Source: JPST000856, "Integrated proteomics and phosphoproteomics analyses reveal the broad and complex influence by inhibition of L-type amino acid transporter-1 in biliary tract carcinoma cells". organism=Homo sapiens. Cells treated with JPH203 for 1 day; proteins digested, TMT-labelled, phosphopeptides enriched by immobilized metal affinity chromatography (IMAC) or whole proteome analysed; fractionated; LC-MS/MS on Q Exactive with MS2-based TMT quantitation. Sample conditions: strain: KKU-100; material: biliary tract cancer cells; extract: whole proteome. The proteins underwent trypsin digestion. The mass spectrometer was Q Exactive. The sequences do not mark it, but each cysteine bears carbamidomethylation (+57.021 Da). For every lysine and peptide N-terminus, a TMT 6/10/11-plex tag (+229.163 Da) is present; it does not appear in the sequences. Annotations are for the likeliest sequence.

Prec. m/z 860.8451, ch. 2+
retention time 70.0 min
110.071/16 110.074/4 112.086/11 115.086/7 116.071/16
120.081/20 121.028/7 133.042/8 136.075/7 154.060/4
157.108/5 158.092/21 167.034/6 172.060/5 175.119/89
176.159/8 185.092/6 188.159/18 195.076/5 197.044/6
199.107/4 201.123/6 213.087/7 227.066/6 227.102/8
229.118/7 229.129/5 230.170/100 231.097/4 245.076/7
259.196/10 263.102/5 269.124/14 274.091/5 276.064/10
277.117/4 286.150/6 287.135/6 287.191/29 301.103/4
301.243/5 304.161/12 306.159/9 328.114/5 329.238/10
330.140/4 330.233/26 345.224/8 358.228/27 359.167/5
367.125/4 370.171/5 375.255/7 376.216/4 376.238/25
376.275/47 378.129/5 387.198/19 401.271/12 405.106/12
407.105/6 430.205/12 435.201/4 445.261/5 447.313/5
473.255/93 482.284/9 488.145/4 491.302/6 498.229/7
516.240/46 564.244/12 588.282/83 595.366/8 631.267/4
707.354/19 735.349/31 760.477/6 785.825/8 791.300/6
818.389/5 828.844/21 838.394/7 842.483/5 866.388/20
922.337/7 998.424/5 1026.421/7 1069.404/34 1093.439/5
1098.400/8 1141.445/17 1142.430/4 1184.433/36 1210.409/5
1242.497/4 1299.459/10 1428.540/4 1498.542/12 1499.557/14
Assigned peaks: 175.119 y1 +R; 304.161 y2 +E; 287.191 b1 +G; 358.228 b2 +A; 473.255 b3 +N(deam); 588.282 b4 +D; 735.349 b5 +F; 866.388 b6 +M; 1026.421 b7 +C; 1141.445 b8 +D; 157.108 y1-H2O; 158.092 y1-NH3; 286.150 y2-H2O; 287.135 y2-NH3; 387.198 y3-CH4SO; 516.240 y4-CH4SO; 631.267 y5-CH4SO; 791.300 y6-CH4SO; 922.337 y7-CH4SO; 1069.404 y8-CH4SO; 1184.433 y9-CH4SO; 1299.459 y10-CH4SO; 259.196 a1; 330.233 a2; 445.261 a3; 707.354 a5; 838.394 a6; 998.424 a7; 828.844 p-CH4SO^2; 378.129 internal N(deam)DF; 405.106 internal CDE; 407.105 internal MCD; 112.086 Imm-R-NH3; 120.081 Imm-F; 133.042 Imm-C(cam); 230.170 whole tag
Plausible peptides:
* GAN(deam)DFMCDEM(ox)ER (0.55)
* GAN(deam)DFM(ox)CDEMER (0.45)
These differ only in where the modification sits.
Organism: Homo sapiens